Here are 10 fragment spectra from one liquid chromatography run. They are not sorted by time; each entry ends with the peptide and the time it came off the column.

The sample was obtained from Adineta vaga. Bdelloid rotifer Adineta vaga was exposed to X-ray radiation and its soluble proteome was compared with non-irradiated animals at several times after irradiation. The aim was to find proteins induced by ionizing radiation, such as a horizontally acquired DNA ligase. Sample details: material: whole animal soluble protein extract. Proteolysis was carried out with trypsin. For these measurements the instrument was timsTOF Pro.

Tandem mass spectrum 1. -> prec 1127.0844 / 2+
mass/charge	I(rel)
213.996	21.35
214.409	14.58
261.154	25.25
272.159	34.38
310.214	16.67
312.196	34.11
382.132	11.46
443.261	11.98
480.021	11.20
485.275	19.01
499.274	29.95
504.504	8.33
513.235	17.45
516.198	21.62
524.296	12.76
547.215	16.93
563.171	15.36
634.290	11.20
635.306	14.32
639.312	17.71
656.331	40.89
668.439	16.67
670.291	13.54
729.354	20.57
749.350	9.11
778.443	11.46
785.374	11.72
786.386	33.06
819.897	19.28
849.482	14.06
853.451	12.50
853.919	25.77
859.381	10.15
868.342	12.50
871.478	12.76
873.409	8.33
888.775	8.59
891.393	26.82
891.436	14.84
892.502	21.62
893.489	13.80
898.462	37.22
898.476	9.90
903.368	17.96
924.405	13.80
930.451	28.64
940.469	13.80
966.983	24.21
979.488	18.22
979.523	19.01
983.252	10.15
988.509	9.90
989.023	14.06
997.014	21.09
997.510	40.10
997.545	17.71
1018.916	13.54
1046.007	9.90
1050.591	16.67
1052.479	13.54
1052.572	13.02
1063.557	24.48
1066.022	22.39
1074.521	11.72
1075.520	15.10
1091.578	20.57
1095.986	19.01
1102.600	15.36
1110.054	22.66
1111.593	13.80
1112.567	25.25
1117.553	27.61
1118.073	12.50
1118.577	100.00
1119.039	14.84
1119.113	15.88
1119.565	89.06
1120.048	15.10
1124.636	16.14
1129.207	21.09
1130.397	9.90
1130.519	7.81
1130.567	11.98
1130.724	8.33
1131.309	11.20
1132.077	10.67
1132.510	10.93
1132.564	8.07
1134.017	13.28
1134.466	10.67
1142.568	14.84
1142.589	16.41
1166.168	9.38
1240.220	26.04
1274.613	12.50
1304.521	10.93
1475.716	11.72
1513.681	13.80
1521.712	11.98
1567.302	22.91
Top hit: RLPSSDELVNYSNYLQLNK (very strong)
Peak assignments:
261.154  y2
778.443  y6
892.502  y7
979.523  y8
1142.589  y9
656.331  b6
785.374  b7
898.462  b8
997.545  b9
499.274  b9++
1111.593  b10
1274.613  b11
1475.716  b13
819.897  b14++
940.469  b16++
997.014  b17++
485.275  y4-NH3
891.436  y15-H2O++
639.312  b6-NH3
729.354  b13-H2O++
988.509  b17-NH3++
1118.073  prec-H2O++
1118.577  prec-NH3++
516.198  internal PSSDE
997.510  b17++ M+1
Retention time: 69.2 min

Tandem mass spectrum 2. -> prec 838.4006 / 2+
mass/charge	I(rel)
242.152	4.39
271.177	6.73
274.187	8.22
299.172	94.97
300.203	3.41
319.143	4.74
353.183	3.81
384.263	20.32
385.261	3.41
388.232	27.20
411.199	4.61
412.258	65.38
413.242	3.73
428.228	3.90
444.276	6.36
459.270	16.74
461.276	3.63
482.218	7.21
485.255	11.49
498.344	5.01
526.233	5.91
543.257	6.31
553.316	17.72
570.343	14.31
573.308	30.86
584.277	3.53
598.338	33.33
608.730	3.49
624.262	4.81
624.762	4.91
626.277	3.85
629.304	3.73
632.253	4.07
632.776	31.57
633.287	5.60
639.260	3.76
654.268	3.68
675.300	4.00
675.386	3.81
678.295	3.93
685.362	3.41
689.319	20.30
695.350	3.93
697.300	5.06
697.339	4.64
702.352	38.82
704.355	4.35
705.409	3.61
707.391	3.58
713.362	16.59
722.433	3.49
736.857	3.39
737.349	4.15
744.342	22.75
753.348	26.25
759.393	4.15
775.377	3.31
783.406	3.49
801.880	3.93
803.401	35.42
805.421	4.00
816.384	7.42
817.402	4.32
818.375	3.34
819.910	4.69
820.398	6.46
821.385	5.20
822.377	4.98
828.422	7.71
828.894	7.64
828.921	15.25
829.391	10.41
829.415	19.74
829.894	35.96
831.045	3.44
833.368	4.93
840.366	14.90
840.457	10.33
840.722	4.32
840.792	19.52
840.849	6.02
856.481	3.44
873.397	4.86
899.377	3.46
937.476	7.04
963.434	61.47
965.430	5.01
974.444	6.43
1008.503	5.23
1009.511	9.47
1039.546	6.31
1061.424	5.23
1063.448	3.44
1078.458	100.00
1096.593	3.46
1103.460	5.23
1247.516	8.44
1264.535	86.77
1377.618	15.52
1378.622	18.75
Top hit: GLQIWDC[+57.0215]TENANVR (very strong)
Peak assignments:
274.187  y2
388.232  y3
459.270  y4
573.308  y5
702.352  y6
803.401  y7
963.434  y8
482.218  y8++
1078.458  y9
1264.535  y10
632.776  y10++
1377.618  y11
689.319  y11++
753.348  y12++
299.172  b3
412.258  b4
598.338  b5
713.362  b6
873.397  b7
974.444  b8
1061.424  y9-NH3
1247.516  y10-NH3
624.262  y10-NH3++
744.342  y12-H2O++
695.350  b6-H2O
271.177  a3
384.263  a4
570.343  a5
829.391  prec-H2O++
829.894  prec-NH3++
242.152  internal LQ
428.228  internal QIW
543.257  internal QIWD
624.762  y10-NH3++ M+1
1378.622  y11 M+1
Retention time: 53.1 min

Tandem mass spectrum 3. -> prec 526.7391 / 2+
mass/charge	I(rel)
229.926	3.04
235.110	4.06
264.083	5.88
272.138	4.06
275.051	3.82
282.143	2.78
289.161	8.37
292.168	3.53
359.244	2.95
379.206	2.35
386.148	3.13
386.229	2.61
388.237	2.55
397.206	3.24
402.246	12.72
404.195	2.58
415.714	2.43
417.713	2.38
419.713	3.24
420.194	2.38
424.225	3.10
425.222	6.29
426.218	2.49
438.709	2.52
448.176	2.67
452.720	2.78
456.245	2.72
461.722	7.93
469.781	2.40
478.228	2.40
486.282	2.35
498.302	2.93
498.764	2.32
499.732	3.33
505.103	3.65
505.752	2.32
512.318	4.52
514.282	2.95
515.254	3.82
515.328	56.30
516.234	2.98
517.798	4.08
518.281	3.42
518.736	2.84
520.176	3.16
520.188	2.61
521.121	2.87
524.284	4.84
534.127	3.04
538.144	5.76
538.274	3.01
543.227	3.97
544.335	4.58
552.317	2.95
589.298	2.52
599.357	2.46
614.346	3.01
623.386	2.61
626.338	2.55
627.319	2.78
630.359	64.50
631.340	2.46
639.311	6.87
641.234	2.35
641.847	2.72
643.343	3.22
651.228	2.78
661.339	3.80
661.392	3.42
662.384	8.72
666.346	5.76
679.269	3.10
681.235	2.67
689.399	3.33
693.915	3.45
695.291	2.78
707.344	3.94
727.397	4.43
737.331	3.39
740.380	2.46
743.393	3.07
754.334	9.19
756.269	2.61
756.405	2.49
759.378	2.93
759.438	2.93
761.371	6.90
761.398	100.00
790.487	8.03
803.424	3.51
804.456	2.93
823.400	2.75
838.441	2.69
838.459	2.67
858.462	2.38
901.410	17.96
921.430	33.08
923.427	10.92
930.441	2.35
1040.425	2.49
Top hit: MC[+57.0215]MDLINR (very strong)
Peak assignments:
289.161  y2
402.246  y3
515.328  y4
630.359  y5
761.398  y6
921.430  y7
538.144  b4
651.228  b5
272.138  y2-NH3
498.302  y4-NH3
743.393  y6-H2O
264.083  a2
456.245  internal DLIN
520.188  internal C[+57.0215]MDL
Retention time: 42.6 min

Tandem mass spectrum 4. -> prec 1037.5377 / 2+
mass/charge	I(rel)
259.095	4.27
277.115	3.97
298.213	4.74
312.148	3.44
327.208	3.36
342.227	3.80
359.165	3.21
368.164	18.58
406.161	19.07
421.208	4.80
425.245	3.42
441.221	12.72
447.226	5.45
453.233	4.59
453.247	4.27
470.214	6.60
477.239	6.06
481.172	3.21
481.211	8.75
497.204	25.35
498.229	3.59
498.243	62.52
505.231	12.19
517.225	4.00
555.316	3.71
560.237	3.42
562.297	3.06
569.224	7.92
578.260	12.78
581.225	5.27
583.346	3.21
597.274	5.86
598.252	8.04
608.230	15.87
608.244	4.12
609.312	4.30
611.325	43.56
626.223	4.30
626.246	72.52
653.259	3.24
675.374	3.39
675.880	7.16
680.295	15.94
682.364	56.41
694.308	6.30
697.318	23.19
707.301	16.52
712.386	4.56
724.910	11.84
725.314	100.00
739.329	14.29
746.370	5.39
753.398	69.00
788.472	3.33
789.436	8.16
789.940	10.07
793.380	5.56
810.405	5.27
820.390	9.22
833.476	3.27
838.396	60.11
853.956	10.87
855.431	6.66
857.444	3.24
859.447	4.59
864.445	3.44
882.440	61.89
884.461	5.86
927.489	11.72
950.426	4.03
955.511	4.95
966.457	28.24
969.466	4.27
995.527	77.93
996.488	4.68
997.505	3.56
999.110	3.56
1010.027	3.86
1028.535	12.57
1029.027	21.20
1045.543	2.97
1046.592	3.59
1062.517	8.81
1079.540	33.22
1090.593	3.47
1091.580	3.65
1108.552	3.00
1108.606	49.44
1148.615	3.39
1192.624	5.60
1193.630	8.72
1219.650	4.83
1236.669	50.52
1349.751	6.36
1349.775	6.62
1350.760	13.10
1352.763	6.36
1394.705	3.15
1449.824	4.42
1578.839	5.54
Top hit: GYFEEVIQLLEAALGHER (very strong)
Peak assignments:
441.221  y3
498.243  y4
611.325  y5
682.364  y6
753.398  y7
882.440  y8
995.527  y9
1108.606  y10
1236.669  y11
1349.751  y12
675.374  y12++
724.910  y13++
789.436  y14++
853.956  y15++
927.489  y16++
368.164  b3
497.204  b4
626.246  b5
725.314  b6
838.396  b7
966.457  b8
1079.540  b9
1192.624  b10
481.211  y4-NH3
1090.593  y10-H2O
1091.580  y10-NH3
1219.650  y11-NH3
608.230  b5-H2O
707.301  b6-H2O
820.390  b7-H2O
1062.517  b9-NH3
598.252  a5
697.318  a6
810.405  a7
1028.535  prec-H2O++
1029.027  prec-NH3++
259.095  internal EE
406.161  internal FEE
505.231  internal FEEV
569.224  internal YFEE
789.940  y14++ M+1
Retention time: 101.2 min

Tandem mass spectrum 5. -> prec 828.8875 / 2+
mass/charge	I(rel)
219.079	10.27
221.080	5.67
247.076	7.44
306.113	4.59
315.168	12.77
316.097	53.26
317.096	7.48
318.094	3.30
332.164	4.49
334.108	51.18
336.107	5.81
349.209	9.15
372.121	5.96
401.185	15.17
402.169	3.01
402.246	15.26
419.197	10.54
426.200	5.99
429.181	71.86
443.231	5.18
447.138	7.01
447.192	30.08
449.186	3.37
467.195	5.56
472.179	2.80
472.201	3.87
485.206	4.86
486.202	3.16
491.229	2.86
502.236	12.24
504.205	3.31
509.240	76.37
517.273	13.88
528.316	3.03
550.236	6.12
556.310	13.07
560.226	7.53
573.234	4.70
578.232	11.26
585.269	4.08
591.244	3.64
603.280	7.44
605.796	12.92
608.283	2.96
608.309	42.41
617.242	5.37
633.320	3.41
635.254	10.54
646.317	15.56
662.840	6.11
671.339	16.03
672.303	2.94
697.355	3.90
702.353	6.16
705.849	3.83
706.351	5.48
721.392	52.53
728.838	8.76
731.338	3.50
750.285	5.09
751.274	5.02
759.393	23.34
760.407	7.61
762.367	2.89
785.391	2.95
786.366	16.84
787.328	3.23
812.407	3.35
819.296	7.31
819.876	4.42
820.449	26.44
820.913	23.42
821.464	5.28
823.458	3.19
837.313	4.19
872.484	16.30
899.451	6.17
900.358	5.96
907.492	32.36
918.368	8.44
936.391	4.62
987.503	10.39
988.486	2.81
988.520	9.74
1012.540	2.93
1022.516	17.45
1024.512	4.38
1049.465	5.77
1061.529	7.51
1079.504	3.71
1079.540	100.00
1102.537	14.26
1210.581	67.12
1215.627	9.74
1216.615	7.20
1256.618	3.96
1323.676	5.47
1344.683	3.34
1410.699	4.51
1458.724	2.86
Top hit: DMSIMGDSVLVC[+57.0215]TTK (very strong)
Peak assignments:
349.209  y3
509.240  y4
608.309  y5
721.392  y6
907.492  y8
1022.516  y9
1079.540  y10
1210.581  y11
605.796  y11++
1323.676  y12
1410.699  y13
705.849  y13++
247.076  b2
334.108  b3
447.192  b4
578.232  b5
635.254  b6
750.285  b7
837.313  b8
936.391  b9
1049.465  b10
491.229  y4-H2O
1061.529  y10-H2O
762.367  y14-H2O++
316.097  b3-H2O
429.181  b4-H2O
560.226  b5-H2O
617.242  b6-H2O
819.296  b8-H2O
918.368  b9-H2O
219.079  a2
306.113  a3
419.197  a4
550.236  a5
819.876  prec-H2O++
332.164  internal MSI
706.351  y13++ M+1
Retention time: 70.3 min

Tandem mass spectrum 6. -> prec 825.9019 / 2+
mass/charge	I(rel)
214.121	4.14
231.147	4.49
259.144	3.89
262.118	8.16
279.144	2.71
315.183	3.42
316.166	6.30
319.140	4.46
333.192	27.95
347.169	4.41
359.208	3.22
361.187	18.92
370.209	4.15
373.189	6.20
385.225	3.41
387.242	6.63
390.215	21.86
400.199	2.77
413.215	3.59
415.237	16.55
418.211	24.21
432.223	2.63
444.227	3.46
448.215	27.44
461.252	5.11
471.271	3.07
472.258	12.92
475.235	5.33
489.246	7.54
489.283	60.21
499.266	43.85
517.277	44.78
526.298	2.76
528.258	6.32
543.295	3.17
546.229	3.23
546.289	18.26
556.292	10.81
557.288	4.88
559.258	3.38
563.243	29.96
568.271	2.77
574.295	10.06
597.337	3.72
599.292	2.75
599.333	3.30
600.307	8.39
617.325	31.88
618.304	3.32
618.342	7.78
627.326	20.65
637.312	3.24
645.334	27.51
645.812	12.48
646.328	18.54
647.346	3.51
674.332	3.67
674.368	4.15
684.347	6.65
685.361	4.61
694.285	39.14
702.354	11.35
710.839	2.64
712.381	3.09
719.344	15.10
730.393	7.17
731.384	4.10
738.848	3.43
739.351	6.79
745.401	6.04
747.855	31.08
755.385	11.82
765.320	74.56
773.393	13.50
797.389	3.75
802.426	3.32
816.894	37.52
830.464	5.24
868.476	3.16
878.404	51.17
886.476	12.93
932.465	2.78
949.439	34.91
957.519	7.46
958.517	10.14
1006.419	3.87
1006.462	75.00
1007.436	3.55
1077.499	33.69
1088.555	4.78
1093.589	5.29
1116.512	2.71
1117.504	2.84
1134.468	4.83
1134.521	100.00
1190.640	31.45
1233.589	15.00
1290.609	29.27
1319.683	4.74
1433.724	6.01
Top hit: GVGFGVGAGALAMDTGDR (very strong)
Peak assignments:
347.169  y3
448.215  y4
563.243  y5
694.285  y6
765.320  y7
878.404  y8
949.439  y9
1006.462  y10
1077.499  y11
1134.521  y12
1233.589  y13
1290.609  y14
645.812  y14++
719.344  y15++
747.855  y16++
797.389  y17++
214.121  b3
361.187  b4
418.211  b5
517.277  b6
574.295  b7
645.334  b8
702.354  b9
773.393  b10
886.476  b11
957.519  b12
1088.555  b13
1116.512  y12-H2O
1117.504  y12-NH3
738.848  y16-H2O++
400.199  b5-H2O
499.266  b6-H2O
556.292  b7-H2O
627.326  b8-H2O
684.347  b9-H2O
755.385  b10-H2O
868.476  b11-H2O
333.192  a4
390.215  a5
489.283  a6
745.401  a10
816.894  prec-H2O++
262.118  internal GFG
316.166  internal LAM
Retention time: 63.9 min

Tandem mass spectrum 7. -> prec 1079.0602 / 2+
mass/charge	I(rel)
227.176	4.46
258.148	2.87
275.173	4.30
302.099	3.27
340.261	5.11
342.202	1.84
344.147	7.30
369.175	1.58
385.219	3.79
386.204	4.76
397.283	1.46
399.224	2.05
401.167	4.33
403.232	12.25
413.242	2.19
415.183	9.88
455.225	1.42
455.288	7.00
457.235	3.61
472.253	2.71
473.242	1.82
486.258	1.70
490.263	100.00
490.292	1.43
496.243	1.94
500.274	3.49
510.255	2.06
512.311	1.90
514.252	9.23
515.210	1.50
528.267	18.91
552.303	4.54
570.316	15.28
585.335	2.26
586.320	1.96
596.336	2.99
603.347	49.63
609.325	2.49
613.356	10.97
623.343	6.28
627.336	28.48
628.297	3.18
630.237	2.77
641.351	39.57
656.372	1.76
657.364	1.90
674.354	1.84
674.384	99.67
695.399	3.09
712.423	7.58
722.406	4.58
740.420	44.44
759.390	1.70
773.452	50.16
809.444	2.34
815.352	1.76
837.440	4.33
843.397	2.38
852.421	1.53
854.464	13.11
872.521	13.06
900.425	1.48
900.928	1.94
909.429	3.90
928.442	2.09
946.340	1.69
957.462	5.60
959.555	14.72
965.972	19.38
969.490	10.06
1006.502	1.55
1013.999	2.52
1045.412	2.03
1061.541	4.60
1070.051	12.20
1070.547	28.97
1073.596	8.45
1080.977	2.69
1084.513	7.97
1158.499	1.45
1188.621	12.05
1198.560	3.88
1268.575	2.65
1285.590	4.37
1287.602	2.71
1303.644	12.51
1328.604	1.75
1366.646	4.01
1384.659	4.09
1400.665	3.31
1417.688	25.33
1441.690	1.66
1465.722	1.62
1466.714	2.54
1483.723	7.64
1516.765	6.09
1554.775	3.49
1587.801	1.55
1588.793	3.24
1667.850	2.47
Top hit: LIIDDAVNDDNSVVALSQQK (very strong)
Peak assignments:
275.173  y2
403.232  y3
490.263  y4
603.347  y5
674.384  y6
773.452  y7
872.521  y8
959.555  y9
1073.596  y10
1188.621  y11
1303.644  y12
1417.688  y13
1516.765  y14
1587.801  y15
909.429  y17++
965.972  y18++
227.176  b2
340.261  b3
455.288  b4
570.316  b5
641.351  b6
740.420  b7
854.464  b8
969.490  b9
1084.513  b10
1198.560  b11
1285.590  b12
1384.659  b13
1483.723  b14
1554.775  b15
1667.850  b16
258.148  y2-NH3
385.219  y3-H2O
386.204  y3-NH3
472.253  y4-H2O
585.335  y5-H2O
586.320  y5-NH3
656.372  y6-H2O
657.364  y6-NH3
1400.665  y13-NH3
843.397  y16-NH3++
900.425  y17-H2O++
957.462  y18-NH3++
1013.999  y19-NH3++
552.303  b5-H2O
623.343  b6-H2O
722.406  b7-H2O
837.440  b8-NH3
1268.575  b12-NH3
1366.646  b13-H2O
1465.722  b14-H2O
1466.714  b14-NH3
613.356  a6
712.423  a7
1070.051  prec-H2O++
1070.547  prec-NH3++
302.099  internal DDA
342.202  internal IID
344.147  internal IDD
401.167  internal DDAV
415.183  internal IDDA
900.928  y17-H2O++ M+1
Retention time: 70.1 min

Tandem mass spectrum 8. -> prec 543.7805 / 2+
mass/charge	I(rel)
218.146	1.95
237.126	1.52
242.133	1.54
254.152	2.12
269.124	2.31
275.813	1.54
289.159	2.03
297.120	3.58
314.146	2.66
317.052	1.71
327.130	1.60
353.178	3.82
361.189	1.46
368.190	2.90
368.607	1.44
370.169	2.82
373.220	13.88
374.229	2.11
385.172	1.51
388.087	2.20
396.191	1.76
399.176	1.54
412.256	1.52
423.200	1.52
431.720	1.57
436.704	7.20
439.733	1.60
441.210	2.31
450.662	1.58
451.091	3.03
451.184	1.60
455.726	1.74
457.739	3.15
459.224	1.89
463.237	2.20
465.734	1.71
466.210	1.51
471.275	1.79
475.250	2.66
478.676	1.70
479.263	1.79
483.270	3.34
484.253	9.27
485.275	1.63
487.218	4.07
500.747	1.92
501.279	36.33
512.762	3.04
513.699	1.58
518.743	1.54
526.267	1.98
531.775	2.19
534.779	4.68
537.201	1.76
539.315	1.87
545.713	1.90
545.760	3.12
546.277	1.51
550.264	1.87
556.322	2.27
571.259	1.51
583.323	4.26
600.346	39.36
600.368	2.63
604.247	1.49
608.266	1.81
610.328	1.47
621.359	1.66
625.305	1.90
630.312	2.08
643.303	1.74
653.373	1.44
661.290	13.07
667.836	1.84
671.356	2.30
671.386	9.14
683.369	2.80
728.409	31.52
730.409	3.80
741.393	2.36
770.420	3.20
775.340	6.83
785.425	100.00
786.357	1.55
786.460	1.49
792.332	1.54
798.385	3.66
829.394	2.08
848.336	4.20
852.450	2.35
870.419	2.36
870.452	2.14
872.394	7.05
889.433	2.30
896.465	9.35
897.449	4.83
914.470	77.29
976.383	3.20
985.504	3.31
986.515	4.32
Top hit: TAEGGAVQTPR (very strong)
Peak assignments:
373.220  y3
501.279  y4
600.346  y5
671.386  y6
728.409  y7
785.425  y8
914.470  y9
457.739  y9++
985.504  y10
487.218  b6
483.270  y4-H2O
484.253  y4-NH3
583.323  y5-NH3
653.373  y6-H2O
896.465  y9-H2O
897.449  y9-NH3
459.224  a6
534.779  prec-H2O++
Retention time: 9.9 min

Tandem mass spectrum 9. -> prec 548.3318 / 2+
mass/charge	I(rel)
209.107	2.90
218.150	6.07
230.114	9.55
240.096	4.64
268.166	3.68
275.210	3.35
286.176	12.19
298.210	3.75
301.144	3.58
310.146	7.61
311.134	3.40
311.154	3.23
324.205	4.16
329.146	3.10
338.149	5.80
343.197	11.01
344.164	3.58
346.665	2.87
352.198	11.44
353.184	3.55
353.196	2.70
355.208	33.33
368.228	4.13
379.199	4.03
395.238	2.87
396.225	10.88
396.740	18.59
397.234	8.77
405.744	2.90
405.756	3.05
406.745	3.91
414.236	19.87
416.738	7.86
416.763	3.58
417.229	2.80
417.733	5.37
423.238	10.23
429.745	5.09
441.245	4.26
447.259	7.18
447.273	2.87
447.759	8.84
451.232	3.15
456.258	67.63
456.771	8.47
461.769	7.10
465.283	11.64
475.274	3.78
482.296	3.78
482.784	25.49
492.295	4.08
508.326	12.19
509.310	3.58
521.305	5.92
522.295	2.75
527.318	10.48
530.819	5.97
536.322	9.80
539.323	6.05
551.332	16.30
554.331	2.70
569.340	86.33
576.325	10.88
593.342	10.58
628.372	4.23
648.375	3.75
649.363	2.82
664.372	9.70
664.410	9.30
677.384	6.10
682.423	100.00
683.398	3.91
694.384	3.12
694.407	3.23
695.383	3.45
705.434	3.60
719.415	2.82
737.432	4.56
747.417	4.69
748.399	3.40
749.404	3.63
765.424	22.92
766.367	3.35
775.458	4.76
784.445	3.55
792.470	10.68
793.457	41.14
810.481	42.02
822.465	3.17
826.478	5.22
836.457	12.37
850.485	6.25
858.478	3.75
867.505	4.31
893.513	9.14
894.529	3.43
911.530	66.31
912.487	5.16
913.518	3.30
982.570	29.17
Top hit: LATQILTHAK (very strong)
Peak assignments:
218.150  y2
355.208  y3
456.258  y4
569.340  y5
682.423  y6
810.481  y7
405.744  y7++
911.530  y8
982.570  y9
286.176  b3
414.236  b4
527.318  b5
475.274  b9++
551.332  y5-H2O
664.410  y6-H2O
792.470  y7-H2O
793.457  y7-NH3
396.740  y7-H2O++
397.234  y7-NH3++
893.513  y8-H2O
447.259  y8-H2O++
447.759  y8-NH3++
482.784  y9-H2O++
268.166  b3-H2O
396.225  b4-H2O
509.310  b5-H2O
539.323  prec-H2O++
230.114  internal TQ
343.197  internal TQI
352.198  internal LTH
465.283  internal ILTH
Retention time: 20.5 min

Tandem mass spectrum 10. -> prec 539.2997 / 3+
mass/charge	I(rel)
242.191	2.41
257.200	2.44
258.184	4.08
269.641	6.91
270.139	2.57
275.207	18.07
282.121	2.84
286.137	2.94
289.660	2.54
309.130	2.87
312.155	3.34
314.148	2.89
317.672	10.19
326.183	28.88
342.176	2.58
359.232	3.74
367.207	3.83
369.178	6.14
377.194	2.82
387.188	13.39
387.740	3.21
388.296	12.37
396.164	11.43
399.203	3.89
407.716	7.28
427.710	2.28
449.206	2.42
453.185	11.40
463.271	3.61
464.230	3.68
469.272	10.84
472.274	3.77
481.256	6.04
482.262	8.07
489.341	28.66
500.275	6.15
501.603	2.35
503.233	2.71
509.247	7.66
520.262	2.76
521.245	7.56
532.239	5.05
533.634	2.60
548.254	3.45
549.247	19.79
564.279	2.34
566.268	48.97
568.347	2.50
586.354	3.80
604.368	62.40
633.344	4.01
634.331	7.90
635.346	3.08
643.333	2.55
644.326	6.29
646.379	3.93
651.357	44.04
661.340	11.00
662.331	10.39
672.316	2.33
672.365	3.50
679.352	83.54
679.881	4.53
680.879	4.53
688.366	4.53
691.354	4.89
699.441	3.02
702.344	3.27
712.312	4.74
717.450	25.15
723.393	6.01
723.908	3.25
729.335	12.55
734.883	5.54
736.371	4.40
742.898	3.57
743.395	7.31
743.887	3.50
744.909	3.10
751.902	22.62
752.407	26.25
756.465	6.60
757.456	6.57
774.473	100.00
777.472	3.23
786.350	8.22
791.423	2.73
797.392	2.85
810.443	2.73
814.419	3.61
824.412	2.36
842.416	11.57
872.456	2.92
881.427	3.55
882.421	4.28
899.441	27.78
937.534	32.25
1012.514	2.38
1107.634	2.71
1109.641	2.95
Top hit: LGSHNGLYGLDTIKK (very strong)
Peak assignments:
275.207  y2
388.296  y3
489.341  y4
604.368  y5
717.450  y6
359.232  y6++
774.473  y7
387.740  y7++
937.534  y8
469.272  y8++
1107.634  y10
679.881  y12++
723.393  y13++
751.902  y14++
501.603  y14+++
509.247  b5
566.268  b6
679.352  b7
842.416  b8
899.441  b9
1012.514  b10
564.279  b11++
257.200  y2-H2O
258.184  y2-NH3
586.354  y5-H2O
699.441  y6-H2O
756.465  y7-H2O
742.898  y14-H2O++
743.395  y14-NH3++
377.194  b4-H2O
548.254  b6-H2O
549.247  b6-NH3
661.340  b7-H2O
662.331  b7-NH3
824.412  b8-H2O
881.427  b9-H2O
481.256  a5
651.357  a7
814.419  a8
282.121  internal GSH
309.130  internal HNG
387.188  internal GLDT
396.164  internal GSHN
449.206  internal YGLD
752.407  y14++ M+1
Retention time: 32.2 min